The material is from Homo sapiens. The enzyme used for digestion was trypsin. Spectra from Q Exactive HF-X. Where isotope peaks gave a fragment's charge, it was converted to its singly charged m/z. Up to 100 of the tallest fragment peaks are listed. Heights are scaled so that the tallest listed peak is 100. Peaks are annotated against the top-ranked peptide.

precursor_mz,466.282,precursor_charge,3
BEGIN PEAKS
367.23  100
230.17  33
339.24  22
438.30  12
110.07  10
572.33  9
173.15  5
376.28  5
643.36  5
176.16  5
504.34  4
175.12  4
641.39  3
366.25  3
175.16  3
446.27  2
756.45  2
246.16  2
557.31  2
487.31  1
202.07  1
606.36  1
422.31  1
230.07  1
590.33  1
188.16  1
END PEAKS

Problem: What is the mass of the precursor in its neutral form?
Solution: Using (m/z − 1.00728) × 3, the mass is 1395.824 Da.

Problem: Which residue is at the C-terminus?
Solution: Residue: lysine (K).

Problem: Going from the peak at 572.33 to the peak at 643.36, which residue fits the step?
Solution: They sit 71.03 apart, and that matches alanine (A) (residue mass 71.04).

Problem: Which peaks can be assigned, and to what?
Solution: 376.28: y1, 504.34: y2, 641.39: y3, 572.33: b3, 643.36: b4, 756.45: b5, 487.31: y2-NH3, 110.07: immonium H, 230.17: whole tag

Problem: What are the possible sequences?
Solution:
#1 [+229.1629]-LNDALHQK[+229.1629] [confident]

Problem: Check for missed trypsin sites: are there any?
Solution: Zero.

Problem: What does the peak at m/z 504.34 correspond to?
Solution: The peak at m/z 504.34 is y2: the last 2 residues (QK), charge 1+.

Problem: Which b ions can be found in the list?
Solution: b3, b4 and b5.

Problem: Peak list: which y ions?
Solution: y1, y2 and y3.